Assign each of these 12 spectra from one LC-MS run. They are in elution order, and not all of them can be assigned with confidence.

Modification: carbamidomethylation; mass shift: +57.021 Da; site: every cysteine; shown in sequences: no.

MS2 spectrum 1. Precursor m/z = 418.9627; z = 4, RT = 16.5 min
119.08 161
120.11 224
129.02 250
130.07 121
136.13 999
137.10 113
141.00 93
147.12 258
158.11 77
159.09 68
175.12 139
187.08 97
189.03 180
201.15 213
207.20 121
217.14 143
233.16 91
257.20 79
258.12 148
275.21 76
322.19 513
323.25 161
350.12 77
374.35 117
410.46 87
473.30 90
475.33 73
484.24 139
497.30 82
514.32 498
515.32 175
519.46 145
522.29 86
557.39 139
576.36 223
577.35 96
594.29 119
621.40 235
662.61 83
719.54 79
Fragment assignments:
- 136.13: imm Y
- 322.19: a3
- 147.12: y1
- 258.12: y2-17
- 217.14: b2-18
- 484.24: y8^2
- 207.20: a2
- 374.35: y3
- 473.30: y4
- 662.61: y11^2
- 257.20: y2-18
- 350.12: b3
- 275.21: y2
- 475.33: y8-18^2
Match: YADLENKHNDVVQK - 99%
Modifications: none
Formula: C72H113N21O25
Calculated monoisotopic mass: 1671.8216 Da
Error: +0.0 ppm
From protein: Uncharacterized protein (TGME49_239300, S8GG84)
Position in protein: 962-975
Protein's organism: Toxoplasma gondii

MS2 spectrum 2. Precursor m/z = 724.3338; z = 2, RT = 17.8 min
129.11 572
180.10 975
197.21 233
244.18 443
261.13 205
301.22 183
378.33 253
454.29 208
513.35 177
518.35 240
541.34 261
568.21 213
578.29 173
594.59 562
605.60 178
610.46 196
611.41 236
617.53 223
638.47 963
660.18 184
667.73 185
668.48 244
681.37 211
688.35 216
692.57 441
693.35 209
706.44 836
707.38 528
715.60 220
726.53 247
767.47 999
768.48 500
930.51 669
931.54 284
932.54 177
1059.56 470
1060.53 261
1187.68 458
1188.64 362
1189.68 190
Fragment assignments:
- 767.47: y6
- 930.51: y7
- 129.11: y1-18
- 594.59: y9^2
- 768.48: y6 iso1
- 1059.56: y8
- 1187.68: y9
- 1188.64: y9 iso1
- 931.54: y7 iso1
- 541.34: y4
- 1060.53: y8 iso1
- 378.33: y3
- 518.35: b4
- 715.60: p-18^2
- 681.37: b5
- 454.29: b7^2
- 261.13: b2
Match: LM(ox)KEYPEYCAK - 99%
Modifications: oxidation on M2
Formula: C64H98N14O20S2
Calculated monoisotopic mass: 1446.6523 Da
Error: +0.5 ppm
From protein: DUF6827 domain-containing protein (TGME49_306650, S8G6Z4)
Position in protein: 248-258
Protein's organism: Toxoplasma gondii

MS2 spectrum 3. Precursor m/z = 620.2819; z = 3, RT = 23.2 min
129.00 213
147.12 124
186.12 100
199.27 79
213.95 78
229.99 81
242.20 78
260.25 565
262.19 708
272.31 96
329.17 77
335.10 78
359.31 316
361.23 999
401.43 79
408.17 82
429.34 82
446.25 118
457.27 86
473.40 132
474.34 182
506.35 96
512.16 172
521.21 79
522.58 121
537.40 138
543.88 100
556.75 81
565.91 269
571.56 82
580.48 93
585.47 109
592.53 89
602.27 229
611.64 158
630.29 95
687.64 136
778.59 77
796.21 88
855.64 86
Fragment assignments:
- 147.12: y1
- 446.25: y4
- 186.12: b2
- 630.29: y6
- 329.17: y3-18
Match: GQQGPTEEETDGPSVEAK - 90%
Modifications: none
Formula: C75H119N21O34
Calculated monoisotopic mass: 1857.8228 Da
Error: +0.6 ppm
From protein: KRR1 small subunit processome component (TGME49_262070, A0A125YI24)
Position in protein: 8-25
Protein's organism: Toxoplasma gondii

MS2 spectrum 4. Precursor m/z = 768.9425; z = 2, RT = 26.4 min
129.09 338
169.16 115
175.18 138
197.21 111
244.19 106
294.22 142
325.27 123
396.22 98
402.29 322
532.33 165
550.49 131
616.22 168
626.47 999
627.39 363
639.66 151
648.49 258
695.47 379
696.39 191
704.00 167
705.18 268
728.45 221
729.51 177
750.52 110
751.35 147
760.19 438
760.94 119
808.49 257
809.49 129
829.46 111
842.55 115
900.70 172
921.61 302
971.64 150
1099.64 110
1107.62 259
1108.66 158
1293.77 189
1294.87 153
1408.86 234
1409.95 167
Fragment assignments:
- 760.19: p-18^2
- 129.09: y1-18
- 402.29: y4
- 705.18: y15^2
- 648.49: y14^2
- 1408.86: y15
- 728.45: y8
- 900.70: y10
- 1409.95: y15 iso1
- 639.66: y14-18^2
- 971.64: y11
- 550.49: y12^2
- 829.46: y9
- 1099.64: y12
Match: KLPVQAATPASAPGTK - 99%
Modifications: none
Formula: C68H117N19O21
Calculated monoisotopic mass: 1535.8671 Da
Error: +2.1 ppm
From protein: Erythrocyte membrane pfemp3, related protein (TGME49_268580, S8G906)
Position in protein: 40-55
Protein's organism: Toxoplasma gondii

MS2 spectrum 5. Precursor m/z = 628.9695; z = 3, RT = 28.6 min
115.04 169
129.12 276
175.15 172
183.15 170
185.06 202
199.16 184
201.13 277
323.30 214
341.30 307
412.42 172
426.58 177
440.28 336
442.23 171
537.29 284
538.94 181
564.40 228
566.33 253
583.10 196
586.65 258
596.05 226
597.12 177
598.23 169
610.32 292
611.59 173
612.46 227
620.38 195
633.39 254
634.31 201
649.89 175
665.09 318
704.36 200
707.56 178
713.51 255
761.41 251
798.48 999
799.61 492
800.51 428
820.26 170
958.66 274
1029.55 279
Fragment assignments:
- 665.09: y14^2
- 537.29: y11^2
- 129.12: y1-18
- 633.39: y6
- 704.36: y7
Match: ATSSPLPTGPGSQAGNEGEK - 60%; none of these - 40%

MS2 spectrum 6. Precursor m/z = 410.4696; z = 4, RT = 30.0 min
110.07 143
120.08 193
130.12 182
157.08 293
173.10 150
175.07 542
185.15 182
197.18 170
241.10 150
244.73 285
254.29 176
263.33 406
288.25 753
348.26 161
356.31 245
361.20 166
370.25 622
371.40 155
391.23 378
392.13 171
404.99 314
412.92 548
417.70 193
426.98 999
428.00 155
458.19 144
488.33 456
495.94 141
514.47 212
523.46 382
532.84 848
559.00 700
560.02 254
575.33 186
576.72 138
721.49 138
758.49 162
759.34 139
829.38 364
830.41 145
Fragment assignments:
- 426.98: b7^2
- 532.84: b9^2
- 288.25: y5^2
- 370.25: b6^2
- 175.07: y1
- 488.33: y4
- 263.33: b4^2
- 391.23: y3
- 157.08: y1-18 or b2^2
- 244.73: y4^2
- 575.33: y5
- 576.72: b10^2
- 721.49: b6-18
Match: RRPDLTLPDSPSER - 99%
Modifications: none
Formula: C68H115N23O24
Calculated monoisotopic mass: 1637.8485 Da
Error: +0.5 ppm
From protein: Kinesin motor domain-containing protein (TGME49_267370, S8EYX5)
Position in protein: 555-568
Protein's organism: Toxoplasma gondii

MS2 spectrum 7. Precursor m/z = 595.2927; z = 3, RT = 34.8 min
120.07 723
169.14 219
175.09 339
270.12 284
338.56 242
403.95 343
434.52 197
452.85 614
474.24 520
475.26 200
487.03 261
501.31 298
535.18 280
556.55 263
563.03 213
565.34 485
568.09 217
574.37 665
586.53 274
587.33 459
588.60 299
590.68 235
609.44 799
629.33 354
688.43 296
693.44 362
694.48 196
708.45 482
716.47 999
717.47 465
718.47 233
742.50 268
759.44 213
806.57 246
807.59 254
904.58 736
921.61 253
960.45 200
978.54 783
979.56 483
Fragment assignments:
- 716.47: b6
- 978.54: b8
- 120.07: imm F
- 474.24: b4
- 565.34: y4
- 979.56: b8 iso1
- 717.47: b6 iso1
- 587.33: b5
- 693.44: y5
- 403.95: y6^2
- 175.09: y1
- 688.43: a6
- 535.18: y8^2
- 921.61: y7
- 806.57: y6
- 960.45: b8-18
- 475.26: b4 iso1
- 694.48: y5 iso1
Match: RSTELEFDLQDM(ox)KR - 99%
Modifications: oxidation on M12
Formula: C74H122N22O27S
Calculated monoisotopic mass: 1782.8570 Da
Error: -0.4 ppm
From protein: Uncharacterized protein (TGME49_244470, S8GFE9)
Position in protein: 1993-2006
Protein's organism: Toxoplasma gondii

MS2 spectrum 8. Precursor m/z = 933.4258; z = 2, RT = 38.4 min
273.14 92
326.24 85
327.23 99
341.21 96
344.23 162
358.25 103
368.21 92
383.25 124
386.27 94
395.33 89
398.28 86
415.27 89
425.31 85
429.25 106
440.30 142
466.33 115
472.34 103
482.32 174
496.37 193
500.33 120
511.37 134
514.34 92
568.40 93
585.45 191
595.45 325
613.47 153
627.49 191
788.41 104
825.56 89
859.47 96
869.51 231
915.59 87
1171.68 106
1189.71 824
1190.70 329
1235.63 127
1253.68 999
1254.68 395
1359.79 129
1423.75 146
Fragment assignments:
- 1253.68: y11
- 1254.68: y11 iso1
- 595.45: y5 or b8-18
- 869.51: y17^2
- 585.45: a8
- 627.49: y11^2
- 482.32: b7-18
- 344.23: a5
- 613.47: b8
- 1423.75: y13
- 1235.63: y11-18
- 500.33: b7
- 466.33: y4
- 472.34: a7
- 415.27: a6
- 395.33: y3
- 825.56: y7
- 425.31: b6-18
Match: AGVSGAGLPTDDETEATM(ox)K - 90%
Modifications: oxidation on M18
Formula: C75H124N20O33S
Calculated monoisotopic mass: 1864.8360 Da
Error: +0.5 ppm
From protein: Uncharacterized protein (TGME49_228770, S8F1K1)
Position in protein: 52-70
Protein's organism: Toxoplasma gondii

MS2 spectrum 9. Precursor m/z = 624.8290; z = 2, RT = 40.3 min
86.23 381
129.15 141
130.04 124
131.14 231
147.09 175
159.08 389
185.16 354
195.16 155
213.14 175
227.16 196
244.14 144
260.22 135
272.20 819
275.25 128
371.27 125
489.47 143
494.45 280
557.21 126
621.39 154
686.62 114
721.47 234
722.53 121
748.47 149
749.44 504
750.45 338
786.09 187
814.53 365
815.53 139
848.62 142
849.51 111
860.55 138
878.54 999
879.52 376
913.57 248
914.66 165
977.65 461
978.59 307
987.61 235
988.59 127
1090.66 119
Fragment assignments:
- 878.54: y7
- 272.20: b3
- 749.44: y6
- 977.65: y8
- 159.08: b2
- 86.23: imm L/I
- 879.52: y7 iso1
- 978.59: y8 iso1
- 131.14: a2
- 147.09: y1
- 621.39: y5
- 244.14: a3
- 489.47: y8^2
- 129.15: y1-18
- 860.55: y7-18
- 260.22: y2
- 371.27: b4
- 1090.66: y9
Match: SALVEQM(ox)DVLK - 99%
Modifications: oxidation on M7
Formula: C53H93N13O19S
Calculated monoisotopic mass: 1247.6431 Da
Error: +0.2 ppm
From protein: Uncharacterized protein (TGME49_319510, A0A125YM63)
Position in protein: 166-176
Protein's organism: Toxoplasma gondii

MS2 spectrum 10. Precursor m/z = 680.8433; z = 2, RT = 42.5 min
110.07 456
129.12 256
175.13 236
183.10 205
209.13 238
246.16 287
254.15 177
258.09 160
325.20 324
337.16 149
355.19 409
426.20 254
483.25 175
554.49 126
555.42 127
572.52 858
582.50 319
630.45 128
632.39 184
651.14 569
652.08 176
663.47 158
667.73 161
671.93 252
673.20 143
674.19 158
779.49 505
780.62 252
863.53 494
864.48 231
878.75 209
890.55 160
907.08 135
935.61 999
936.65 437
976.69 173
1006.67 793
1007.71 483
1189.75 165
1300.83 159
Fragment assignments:
- 935.61: y9
- 572.52: y11^2
- 1006.67: y10
- 779.49: y7
- 1007.71: y10 iso1
- 110.07: imm H
- 936.65: y9 iso1
- 355.19: b3
- 582.50: b6
- 426.20: b4
- 780.62: y7 iso1
- 671.93: p-18^2
- 175.13: y1
- 878.75: y8
- 632.39: y6
- 483.25: b5
- 337.16: b3-18
Match: GCHAGVFSSGLLR - 99%
Modifications: only the fixed ones
Formula: C58H93N19O17S
Calculated monoisotopic mass: 1359.6718 Da
Error: +0.2 ppm
From protein: Bacterial surface antigen (D15) domain-containing protein (TGME49_205570, A0A125YGM2)
Position in protein: 223-235
Protein's organism: Toxoplasma gondii

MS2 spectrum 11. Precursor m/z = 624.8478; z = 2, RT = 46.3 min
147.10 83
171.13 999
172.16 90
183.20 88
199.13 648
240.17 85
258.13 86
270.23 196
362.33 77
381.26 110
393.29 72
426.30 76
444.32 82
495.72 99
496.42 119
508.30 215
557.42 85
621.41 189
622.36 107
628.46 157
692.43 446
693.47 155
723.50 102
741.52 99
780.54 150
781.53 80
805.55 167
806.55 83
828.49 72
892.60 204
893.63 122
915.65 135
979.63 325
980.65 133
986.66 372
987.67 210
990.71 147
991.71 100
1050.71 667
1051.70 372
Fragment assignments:
- 171.13: a2
- 1050.71: y10
- 199.13: b2
- 692.43: y6
- 1051.70: y10 iso1
- 979.63: y9
- 508.30: y4
- 892.60: y8
- 270.23: b3
- 621.41: y5
- 805.55: y7
- 628.46: b7
- 693.47: y6 iso1
- 980.65: y9 iso1
- 893.63: y8 iso1
- 723.50: b8-18
- 741.52: b8
- 557.42: b6
- 806.55: y7 iso1
- 147.10: y1
- 444.32: b5
- 426.30: b5-18
- 828.49: a9
- 393.29: y3
Match: VVASSLAIDM(ox)VK - 99%
Modifications: oxidation on M10
Formula: C54H97N13O18S
Calculated monoisotopic mass: 1247.6795 Da
Error: +1.2 ppm
From protein: Pyrroline-5-carboxylate reductase (TGME49_271610, S8EYL8)
Position in protein: 301-312
Protein's organism: Toxoplasma gondii

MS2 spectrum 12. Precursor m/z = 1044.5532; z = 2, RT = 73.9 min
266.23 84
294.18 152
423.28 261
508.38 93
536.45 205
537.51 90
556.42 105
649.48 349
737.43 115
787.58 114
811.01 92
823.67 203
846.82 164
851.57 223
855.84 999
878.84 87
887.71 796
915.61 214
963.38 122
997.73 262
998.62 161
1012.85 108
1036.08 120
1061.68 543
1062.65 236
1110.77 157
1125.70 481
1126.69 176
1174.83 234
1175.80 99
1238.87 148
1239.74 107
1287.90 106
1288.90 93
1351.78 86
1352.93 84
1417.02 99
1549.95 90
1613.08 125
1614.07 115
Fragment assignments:
- 887.71: y15^2
- 1125.70: y9
- 851.57: b15^2
- 915.61: y7
- 1126.69: y9 iso1
- 1238.87: y10
- 963.38: b9
- 737.43: b7
- 1239.74: y10 iso1
- 1351.78: y11
- 1352.93: y11 iso1
Match: EANPPVEILPLPHM(ox)M(ox)VLR - 90%
Modifications: oxidation on M14 and oxidation on M15
Formula: C93H154N24O26S2
Calculated monoisotopic mass: 2087.0908 Da
Error: +0.5 ppm
From protein: Succinate dehydrogenase [ubiquinone] iron-sulfur subunit, mitochondrial (TGME49_215280, A0A125YH79)
Position in protein: 161-178
Protein's organism: Toxoplasma gondii

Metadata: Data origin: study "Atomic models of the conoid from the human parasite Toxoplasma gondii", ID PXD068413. Sample origin: Toxoplasma gondii. Enzymatic digestion was performed using trypsin. Data were collected on Orbitrap Eclipse. MS2 resolution: low (0.5 m/z tolerance).